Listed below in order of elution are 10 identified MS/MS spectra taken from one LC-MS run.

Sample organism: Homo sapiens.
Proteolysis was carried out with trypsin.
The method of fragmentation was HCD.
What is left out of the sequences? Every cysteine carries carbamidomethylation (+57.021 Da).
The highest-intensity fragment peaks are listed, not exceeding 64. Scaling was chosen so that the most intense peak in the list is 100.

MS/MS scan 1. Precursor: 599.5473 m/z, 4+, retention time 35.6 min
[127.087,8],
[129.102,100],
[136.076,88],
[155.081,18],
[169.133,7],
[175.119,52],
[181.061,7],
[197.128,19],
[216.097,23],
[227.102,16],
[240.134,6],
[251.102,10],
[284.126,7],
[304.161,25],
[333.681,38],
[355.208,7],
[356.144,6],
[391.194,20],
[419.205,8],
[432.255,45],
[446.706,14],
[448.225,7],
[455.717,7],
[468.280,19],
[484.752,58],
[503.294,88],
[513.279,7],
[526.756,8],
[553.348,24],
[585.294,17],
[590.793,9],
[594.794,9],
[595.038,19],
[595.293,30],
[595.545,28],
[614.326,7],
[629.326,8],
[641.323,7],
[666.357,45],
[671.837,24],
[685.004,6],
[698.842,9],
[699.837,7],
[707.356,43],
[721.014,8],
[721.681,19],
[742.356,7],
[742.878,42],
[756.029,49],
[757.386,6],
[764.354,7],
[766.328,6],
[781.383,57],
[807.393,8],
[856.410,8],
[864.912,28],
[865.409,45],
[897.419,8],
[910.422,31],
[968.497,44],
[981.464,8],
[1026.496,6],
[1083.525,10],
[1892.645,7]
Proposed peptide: KSQEKPREIMDAAEDYAKER picked at isotope +1 (90%)
Theoretical neutral mass: 2393.1645 Da
Matched intensity: 66%
Stretches of unproven order: S2-E4, P6-M10
Fragment assignments: 175.119 -> y1, 304.161 -> y2, 432.255 -> y3, 503.294 -> y4, 666.357 -> y5, 333.681 -> y5^2+, 781.383 -> y6, 391.194 -> y6^2+, 910.422 -> y7, 455.717 -> y7^2+, 981.464 -> y8, 526.756 -> y9^2+, 897.419 -> y15^2+, 641.323 -> y16^3+, 756.029 -> y19^3+, 614.326 -> b10^2+, 671.837 -> b11^2+, 448.225 -> b11^3+, 707.356 -> b12^2+, 742.878 -> b13^2+, 807.393 -> b14^2+, 864.912 -> b15^2+, 764.354 -> y6-NH3, 446.706 -> y7-H2O^2+, 698.842 -> b12-NH3^2+, 856.410 -> b15-NH3^2+, 594.794 -> precursor-H2O^4+, 595.038 -> precursor-NH3^4+, 216.097 -> SQ internal, 742.356 -> PREIMD internal, 136.076 -> imm Y, 595.293 -> precursor-NH3^4+ iso1, 595.545 -> precursor-NH3^4+ iso2, 865.409 -> b15^2+ iso1

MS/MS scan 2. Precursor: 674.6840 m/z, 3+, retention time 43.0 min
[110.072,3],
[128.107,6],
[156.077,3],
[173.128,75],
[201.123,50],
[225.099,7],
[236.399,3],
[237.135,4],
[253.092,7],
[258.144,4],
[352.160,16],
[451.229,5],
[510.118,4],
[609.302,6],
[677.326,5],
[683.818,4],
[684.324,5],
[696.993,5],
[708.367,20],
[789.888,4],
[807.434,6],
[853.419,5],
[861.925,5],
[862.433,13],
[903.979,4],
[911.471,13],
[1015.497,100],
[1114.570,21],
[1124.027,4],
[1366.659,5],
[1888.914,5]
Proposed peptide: TVVSGLVN(deam)HVPLEQMQNR (90%)
Theoretical neutral mass: 2021.0364 Da
Precursor error: -3.1 ppm
Matched intensity: 79%
Stretches of unproven order: T1-V2, S4-V7, N8-H9, P11-R18
Fragment assignments: 1015.497 -> y8, 1114.570 -> y9, 1366.659 -> y11, 683.818 -> y11^2+, 861.925 -> y15^2+, 911.471 -> y16^2+, 201.123 -> b2, 853.419 -> y15-NH3^2+, 173.128 -> a2, 225.099 -> N(deam)H-CO internal, 237.135 -> HV internal, 253.092 -> N(deam)H internal, 258.144 -> SGL internal, 352.160 -> VN(deam)H internal, 451.229 -> VN(deam)HV internal, 110.072 -> imm H, 684.324 -> y11^2+ iso1

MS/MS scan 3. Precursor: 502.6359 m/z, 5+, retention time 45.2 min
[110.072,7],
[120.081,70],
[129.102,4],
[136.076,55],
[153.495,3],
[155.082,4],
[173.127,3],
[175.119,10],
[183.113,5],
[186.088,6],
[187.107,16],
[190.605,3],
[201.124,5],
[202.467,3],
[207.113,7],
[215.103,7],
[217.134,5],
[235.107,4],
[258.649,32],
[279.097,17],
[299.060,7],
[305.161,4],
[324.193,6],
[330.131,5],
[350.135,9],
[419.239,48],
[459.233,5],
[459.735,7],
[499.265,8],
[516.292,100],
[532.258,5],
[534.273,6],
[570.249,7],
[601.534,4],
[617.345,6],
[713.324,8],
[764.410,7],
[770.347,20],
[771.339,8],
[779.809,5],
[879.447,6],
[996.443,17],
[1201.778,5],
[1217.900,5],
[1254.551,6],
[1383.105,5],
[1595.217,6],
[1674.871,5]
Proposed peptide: VTYHPDGPEGQAYDVDFTPPFR picked at isotope +1 (90%)
Theoretical neutral mass: 2507.1394 Da
Matched intensity: 82%
Stretches of unproven order: V1-T2, Y3-D6, P8-E9, G10-V15, P20-F21
Fragment assignments: 175.119 -> y1, 419.239 -> y3, 516.292 -> y4, 258.649 -> y4^2+, 617.345 -> y5, 764.410 -> y6, 879.447 -> y7, 201.124 -> b2, 713.324 -> b6, 770.347 -> b7, 996.443 -> b9, 305.161 -> y2-NH3, 499.265 -> y4-NH3, 183.113 -> b2-H2O, 173.127 -> a2, 155.082 -> GP internal, 186.088 -> GQ internal, 187.107 -> DV-CO internal, 207.113 -> AY-CO internal, 215.103 -> DV internal, 235.107 -> AY internal, 279.097 -> YD internal, 330.131 -> DVD internal, 350.135 -> AYD internal, 110.072 -> imm H, 120.081 -> imm F, 136.076 -> imm Y

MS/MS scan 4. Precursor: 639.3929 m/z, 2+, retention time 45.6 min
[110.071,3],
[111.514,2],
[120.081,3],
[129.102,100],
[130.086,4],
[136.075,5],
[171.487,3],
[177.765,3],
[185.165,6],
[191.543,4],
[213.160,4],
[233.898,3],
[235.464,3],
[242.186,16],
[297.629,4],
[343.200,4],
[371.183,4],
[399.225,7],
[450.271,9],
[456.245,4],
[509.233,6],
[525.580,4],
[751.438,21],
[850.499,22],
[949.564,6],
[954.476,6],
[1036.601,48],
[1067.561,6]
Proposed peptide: LKSVVTSIFGVK (90%)
Theoretical neutral mass: 1276.7755 Da
Precursor error: -3.3 ppm
Matched intensity: 74%
Stretches of unproven order: L1-K2, T6-I8, F9-K12
Fragment assignments: 450.271 -> y4, 751.438 -> y7, 850.499 -> y8, 949.564 -> y9, 1036.601 -> y10, 242.186 -> b2, 129.102 -> y1-H2O, 130.086 -> y1-NH3, 120.081 -> imm F

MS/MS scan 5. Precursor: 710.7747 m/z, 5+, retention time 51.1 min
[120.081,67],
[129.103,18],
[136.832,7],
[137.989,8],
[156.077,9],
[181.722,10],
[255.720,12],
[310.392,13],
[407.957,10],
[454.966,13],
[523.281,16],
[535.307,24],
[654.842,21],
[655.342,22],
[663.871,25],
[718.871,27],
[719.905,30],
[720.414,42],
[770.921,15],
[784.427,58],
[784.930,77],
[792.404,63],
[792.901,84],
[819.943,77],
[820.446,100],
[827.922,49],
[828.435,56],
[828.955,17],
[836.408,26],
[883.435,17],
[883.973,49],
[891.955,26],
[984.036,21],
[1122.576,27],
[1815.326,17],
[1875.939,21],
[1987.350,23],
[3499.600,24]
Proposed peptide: APVHVKRWFGFLEAQQAFQSVGTKWDVSTTK picked at isotope +1 (90%)
Theoretical neutral mass: 3547.8365 Da
Matched intensity: 72%
Stretches of unproven order: A1-L12, S20-V21, G22-K24, W25-D26, V27-K31
Fragment assignments: 535.307 -> y5, 836.408 -> y7, 1122.576 -> y10, 654.842 -> y12^2+, 718.871 -> y13^2+, 792.404 -> y14^2+, 827.922 -> y15^2+, 891.955 -> y16^2+, 719.905 -> b12^2+, 784.427 -> b13^2+, 523.281 -> b13^3+, 819.943 -> b14^2+, 883.973 -> b15^2+, 129.103 -> y1-H2O, 883.435 -> y16-NH3^2+, 120.081 -> imm F, 655.342 -> y12^2+ iso1, 784.930 -> b13^2+ iso1, 792.901 -> y14^2+ iso1, 820.446 -> b14^2+ iso1

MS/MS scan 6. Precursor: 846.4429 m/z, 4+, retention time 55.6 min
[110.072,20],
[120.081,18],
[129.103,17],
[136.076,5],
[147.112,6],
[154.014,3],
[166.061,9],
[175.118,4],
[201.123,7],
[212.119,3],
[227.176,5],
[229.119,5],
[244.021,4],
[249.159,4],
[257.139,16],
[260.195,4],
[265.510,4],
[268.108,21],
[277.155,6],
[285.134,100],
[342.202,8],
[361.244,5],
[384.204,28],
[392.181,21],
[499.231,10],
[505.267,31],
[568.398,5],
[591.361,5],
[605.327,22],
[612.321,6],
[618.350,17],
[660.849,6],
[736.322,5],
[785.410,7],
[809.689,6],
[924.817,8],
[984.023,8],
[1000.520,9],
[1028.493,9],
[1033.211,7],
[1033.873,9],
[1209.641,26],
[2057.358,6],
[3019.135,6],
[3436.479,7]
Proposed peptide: FHVDISLTDFIQKYSHLQPGDHLTDITLK picked at isotope +1 (90%)
Theoretical neutral mass: 3380.7405 Da
Matched intensity: 60%
Stretches of unproven order: F1-H2, S6-D9, F10-Q18, P19-I26
Fragment assignments: 147.112 -> y1, 260.195 -> y2, 361.244 -> y3, 1209.641 -> y11, 605.327 -> y11^2+, 785.410 -> y20^3+, 1033.211 -> y27^3+, 285.134 -> b2, 384.204 -> b3, 499.231 -> b4, 612.321 -> b5, 1028.493 -> b9, 129.103 -> y1-H2O, 660.849 -> y12-NH3^2+, 257.139 -> a2, 201.123 -> IS internal, 229.119 -> DI internal, 110.072 -> imm H, 120.081 -> imm F, 136.076 -> imm Y

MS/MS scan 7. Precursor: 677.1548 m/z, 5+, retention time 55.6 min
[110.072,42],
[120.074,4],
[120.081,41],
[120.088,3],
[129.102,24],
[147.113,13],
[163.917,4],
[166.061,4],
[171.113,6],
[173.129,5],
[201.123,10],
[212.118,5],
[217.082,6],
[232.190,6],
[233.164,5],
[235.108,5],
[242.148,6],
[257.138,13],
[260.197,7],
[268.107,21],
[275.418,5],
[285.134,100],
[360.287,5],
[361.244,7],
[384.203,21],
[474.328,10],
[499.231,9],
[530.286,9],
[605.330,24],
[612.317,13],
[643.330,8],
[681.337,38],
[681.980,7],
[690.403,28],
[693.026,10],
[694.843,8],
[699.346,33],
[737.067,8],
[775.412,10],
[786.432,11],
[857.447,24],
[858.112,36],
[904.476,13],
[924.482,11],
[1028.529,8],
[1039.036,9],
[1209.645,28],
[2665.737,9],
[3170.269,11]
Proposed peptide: FHVDISLTDFIQKYSHLQPGDHLTDITLK (90%)
Theoretical neutral mass: 3380.7405 Da
Precursor error: -0.8 ppm
Matched intensity: 69%
Stretches of unproven order: F1-H2, T8-Q18, P19-L23, T24-D25
Fragment assignments: 147.113 -> y1, 260.197 -> y2, 361.244 -> y3, 474.328 -> y4, 690.403 -> y6, 1209.645 -> y11, 605.330 -> y11^2+, 857.447 -> y22^3+, 285.134 -> b2, 384.203 -> b3, 499.231 -> b4, 612.317 -> b5, 699.346 -> b6, 129.102 -> y1-H2O, 1039.036 -> y18-NH3^2+, 681.337 -> b6-H2O, 257.138 -> a2, 173.129 -> IS-CO internal, 201.123 -> IS internal, 217.082 -> TD internal, 242.148 -> IQ internal, 110.072 -> imm H, 120.081 -> imm F

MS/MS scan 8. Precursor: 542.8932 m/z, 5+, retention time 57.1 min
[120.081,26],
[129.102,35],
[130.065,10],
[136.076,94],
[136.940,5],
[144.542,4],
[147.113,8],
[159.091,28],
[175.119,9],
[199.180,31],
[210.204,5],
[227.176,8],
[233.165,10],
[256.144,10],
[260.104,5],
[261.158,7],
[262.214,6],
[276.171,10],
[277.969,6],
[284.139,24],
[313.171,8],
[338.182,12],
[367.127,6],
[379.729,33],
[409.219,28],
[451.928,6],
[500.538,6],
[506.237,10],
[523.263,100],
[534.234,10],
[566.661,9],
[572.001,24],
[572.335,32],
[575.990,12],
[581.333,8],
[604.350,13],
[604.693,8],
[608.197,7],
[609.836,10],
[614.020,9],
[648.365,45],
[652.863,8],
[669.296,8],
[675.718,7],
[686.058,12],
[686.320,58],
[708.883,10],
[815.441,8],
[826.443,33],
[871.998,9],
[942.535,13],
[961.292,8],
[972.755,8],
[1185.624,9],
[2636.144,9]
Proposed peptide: FKEEGVRDVLKDVLLPWYNAYR (90%)
Theoretical neutral mass: 2709.4279 Da
Precursor error: +0.6 ppm
Matched intensity: 51%
Stretches of unproven order: F1-K2, E3-D12, V13-L15, P16-W17
Fragment assignments: 175.119 -> y1, 338.182 -> y2, 409.219 -> y3, 523.263 -> y4, 686.320 -> y5, 276.171 -> b2, 708.883 -> b12^2+, 581.333 -> b15^3+, 675.718 -> b17^3+, 506.237 -> y4-NH3, 669.296 -> y5-NH3, 199.180 -> LL-CO internal, 227.176 -> LL internal, 256.144 -> PW-CO internal, 284.139 -> PW internal, 120.081 -> imm F, 136.076 -> imm Y, 159.091 -> imm W

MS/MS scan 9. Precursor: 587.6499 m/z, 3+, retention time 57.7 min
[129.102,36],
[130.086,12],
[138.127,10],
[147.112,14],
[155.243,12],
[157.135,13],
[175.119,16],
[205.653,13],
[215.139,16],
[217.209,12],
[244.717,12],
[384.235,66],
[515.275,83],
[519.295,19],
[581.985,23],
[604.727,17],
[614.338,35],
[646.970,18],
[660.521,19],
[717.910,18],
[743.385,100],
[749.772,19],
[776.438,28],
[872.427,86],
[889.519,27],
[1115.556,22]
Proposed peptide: RINMVEELEKALGMK (99%)
Theoretical neutral mass: 1759.9325 Da
Precursor error: -2.6 ppm
Matched intensity: 68%
Stretches of unproven order: R1-N3, E9-K10, A11-M14
Fragment assignments: 147.112 -> y1, 519.295 -> y5, 776.438 -> y7, 889.519 -> y8, 384.235 -> b3, 515.275 -> b4, 614.338 -> b5, 743.385 -> b6, 872.427 -> b7, 129.102 -> y1-H2O, 130.086 -> y1-NH3

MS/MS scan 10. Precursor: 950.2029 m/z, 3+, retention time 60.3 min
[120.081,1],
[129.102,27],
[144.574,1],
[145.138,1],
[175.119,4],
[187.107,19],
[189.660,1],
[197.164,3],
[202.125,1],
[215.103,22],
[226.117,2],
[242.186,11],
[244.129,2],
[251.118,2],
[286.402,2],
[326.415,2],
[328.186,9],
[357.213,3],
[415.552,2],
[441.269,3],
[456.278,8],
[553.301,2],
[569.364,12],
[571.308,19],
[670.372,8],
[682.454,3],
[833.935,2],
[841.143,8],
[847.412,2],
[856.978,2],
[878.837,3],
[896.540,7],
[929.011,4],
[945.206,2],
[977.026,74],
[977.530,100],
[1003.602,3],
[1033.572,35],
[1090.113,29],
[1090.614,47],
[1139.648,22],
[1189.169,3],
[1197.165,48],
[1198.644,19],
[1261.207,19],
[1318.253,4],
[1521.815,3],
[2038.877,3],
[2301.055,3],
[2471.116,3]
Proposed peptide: DVLKDVLLPWYNAYRFLIQNVLR (90%)
Theoretical neutral mass: 2847.5800 Da
Precursor error: +2.4 ppm
Matched intensity: 82%
Stretches of unproven order: D1-V2, P9-L22
Fragment assignments: 175.119 -> y1, 977.026 -> y15^2+, 1033.572 -> y16^2+, 1090.113 -> y17^2+, 1139.648 -> y18^2+, 1197.165 -> y19^2+, 1261.207 -> y20^2+, 841.143 -> y20^3+, 878.837 -> y21^3+, 215.103 -> b2, 328.186 -> b3, 456.278 -> b4, 571.308 -> b5, 670.372 -> b6, 896.540 -> b8, 553.301 -> b5-H2O, 187.107 -> a2, 242.186 -> LK internal, 244.129 -> KD internal, 357.213 -> LKD internal, 441.269 -> DVLL internal, 120.081 -> imm F, 977.530 -> y15^2+ iso1, 1090.614 -> y17^2+ iso1